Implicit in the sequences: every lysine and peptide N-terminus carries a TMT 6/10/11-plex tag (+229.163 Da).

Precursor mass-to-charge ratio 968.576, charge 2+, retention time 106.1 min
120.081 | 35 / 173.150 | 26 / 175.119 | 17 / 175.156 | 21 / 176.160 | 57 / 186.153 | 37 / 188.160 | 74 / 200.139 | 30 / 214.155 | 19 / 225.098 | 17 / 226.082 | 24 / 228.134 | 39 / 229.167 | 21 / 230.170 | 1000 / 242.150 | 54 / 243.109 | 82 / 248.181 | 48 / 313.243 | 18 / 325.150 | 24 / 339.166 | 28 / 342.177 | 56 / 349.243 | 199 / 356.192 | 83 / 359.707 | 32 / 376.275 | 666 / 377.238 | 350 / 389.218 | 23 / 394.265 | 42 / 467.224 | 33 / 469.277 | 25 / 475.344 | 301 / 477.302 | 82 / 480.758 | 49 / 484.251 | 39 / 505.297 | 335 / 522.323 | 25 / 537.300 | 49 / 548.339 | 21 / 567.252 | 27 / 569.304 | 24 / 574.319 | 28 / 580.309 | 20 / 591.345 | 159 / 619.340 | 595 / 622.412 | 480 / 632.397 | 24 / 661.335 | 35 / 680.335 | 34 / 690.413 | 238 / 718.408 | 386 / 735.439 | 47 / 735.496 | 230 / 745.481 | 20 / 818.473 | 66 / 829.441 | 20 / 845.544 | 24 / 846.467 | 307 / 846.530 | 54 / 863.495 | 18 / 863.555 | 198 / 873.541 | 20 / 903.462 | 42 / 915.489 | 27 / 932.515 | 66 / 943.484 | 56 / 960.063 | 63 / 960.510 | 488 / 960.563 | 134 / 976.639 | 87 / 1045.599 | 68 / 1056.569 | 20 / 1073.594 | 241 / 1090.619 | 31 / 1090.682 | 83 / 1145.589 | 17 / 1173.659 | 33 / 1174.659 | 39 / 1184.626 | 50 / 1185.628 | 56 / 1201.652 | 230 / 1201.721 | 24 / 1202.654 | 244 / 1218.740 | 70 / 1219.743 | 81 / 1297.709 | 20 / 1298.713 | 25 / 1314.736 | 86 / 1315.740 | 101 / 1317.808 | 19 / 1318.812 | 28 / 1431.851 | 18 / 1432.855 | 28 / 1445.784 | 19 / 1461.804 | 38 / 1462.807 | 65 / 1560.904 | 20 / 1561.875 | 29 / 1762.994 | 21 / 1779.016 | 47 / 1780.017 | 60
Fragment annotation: 230.170 = tag ion, 376.275 = y1, 619.340 = b3, 960.510 = b6, 622.412 = y3, 718.408 = b4, 377.238 = b1, 505.297 = b2, 846.467 = b5, 475.344 = y2, 1202.654 = b8 M+1, 1073.594 = b7, 690.413 = a4, 1201.652 = b8, 735.496 = y4, 349.243 = a1, 863.555 = y5, 591.345 = a3, 960.563 = p-NH3++ M+1, 1315.740 = b9 M+1, 976.639 = y6, 1314.736 = b9, 356.192 = int(QNI), 1090.682 = y7, 243.109 = int(QN), 477.302 = a2, 1219.743 = y8 M+1, 1218.740 = y8, 1045.599 = a7, 818.473 = a5, 932.515 = a6, 1462.807 = b10 M+1, 960.063 = p-NH3++, 342.177 = int(QNV), 1185.628 = b8-NH3 M+1, 943.484 = b6-NH3, 242.150 = int(IQ), 846.530 = y5-NH3, 1184.626 = b8-NH3, 228.134 = int(VQ), 484.251 = int(QNIQ), 1174.659 = a8 M+1, 1461.804 = b10, 120.081 = imm. F, 1173.659 = a8, 200.139 = int(VQ-CO), 1318.812 = y9 M+1, 1432.855 = y10 M+1, 469.277 = int(NIQI), 1298.713 = b9-NH3 M+1, 1201.721 = y8-NH3, 389.218 = int(QIF), 1297.709 = b9-NH3, 1056.569 = b7-NH3, 829.441 = b5-NH3, 214.155 = int(IQ-CO), 1317.808 = y9, 1431.851 = y10
Sequence: FQNVQNIQIFVK (secure)
Molecular formula: C85[13C]8H148N20[15N]2O22
Intensity explained: 87%
Bond coverage: 11 of 11
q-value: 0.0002
Source protein: Thioredoxin-like protein TXL (Txl, Q7KMR7)

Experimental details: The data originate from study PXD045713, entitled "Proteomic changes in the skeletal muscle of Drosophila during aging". The sample was sourced from Drosophila melanogaster. The sample: run type: fraction series; strain: w1118; material: thorax (skeletal muscle), male; mixed conditions: age 1 week and 8 weeks; fraction: 14. Protein digestion was performed with trypsin. The fragmentation method was HCD, and the measurements were made on Orbitrap Fusion.